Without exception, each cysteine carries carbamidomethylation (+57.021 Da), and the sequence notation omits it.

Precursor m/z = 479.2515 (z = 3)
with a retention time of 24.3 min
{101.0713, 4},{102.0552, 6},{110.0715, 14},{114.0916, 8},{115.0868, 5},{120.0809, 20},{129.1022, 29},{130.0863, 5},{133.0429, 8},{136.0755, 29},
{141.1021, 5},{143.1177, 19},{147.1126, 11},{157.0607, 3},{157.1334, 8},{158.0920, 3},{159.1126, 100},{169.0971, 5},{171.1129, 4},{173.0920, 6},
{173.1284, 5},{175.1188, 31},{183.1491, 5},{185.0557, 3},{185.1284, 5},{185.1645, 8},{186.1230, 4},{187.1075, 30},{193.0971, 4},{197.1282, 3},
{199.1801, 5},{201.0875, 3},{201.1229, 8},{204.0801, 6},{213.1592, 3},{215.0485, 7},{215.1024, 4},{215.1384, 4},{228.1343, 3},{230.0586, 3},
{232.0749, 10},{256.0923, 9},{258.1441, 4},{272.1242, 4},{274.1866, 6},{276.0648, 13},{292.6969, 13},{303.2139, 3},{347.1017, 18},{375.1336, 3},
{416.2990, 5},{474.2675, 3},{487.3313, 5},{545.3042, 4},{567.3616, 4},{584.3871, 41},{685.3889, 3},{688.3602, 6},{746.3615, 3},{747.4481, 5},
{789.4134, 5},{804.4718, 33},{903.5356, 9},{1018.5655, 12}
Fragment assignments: 133.0429 imm C(cam), 136.0755 imm Y, 143.1177 internal VA-28, 157.1334 internal AL-28, 158.0920 y1-17, 159.1126 a2, 169.0971 b2-18, 171.1129 internal VA, 175.1188 y1, 185.1284 internal AL, 187.1075 b2, 204.0801 internal AC-28, 215.1024 internal DV, 232.0749 internal AC, 258.1441 b3, 272.1242 internal DVG, 276.0648 internal CD, 292.6969 y5(2+), 303.2139 y2, 347.1017 internal ACD, 375.1336 internal CDV, 416.2990 y3, 487.3313 y4, 567.3616 y5-17, 584.3871 y5, 747.4481 y6, 804.4718 y7, 903.5356 y8, 1018.5655 y9
Proposed peptide: SVACDVGYPALKR [99%]
Mods: only the fixed ones; Chemical formula: C62H102N18O19S; Calculated mass: 1434.7289 Da; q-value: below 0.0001; Taxon: Homo sapiens; Neutral mass: 1434.733 Da

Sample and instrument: The sample derives from Homo sapiens. The sample: strain: RT-112; material: cultured cells; genotype: HDAC5 overexpression (lentiviral); health: urothelial carcinoma; medium: DMEM GlutaMAX with 10% fetal calf serum. Enzyme used for proteolysis: trypsin. Instrument: Q Exactive, HCD.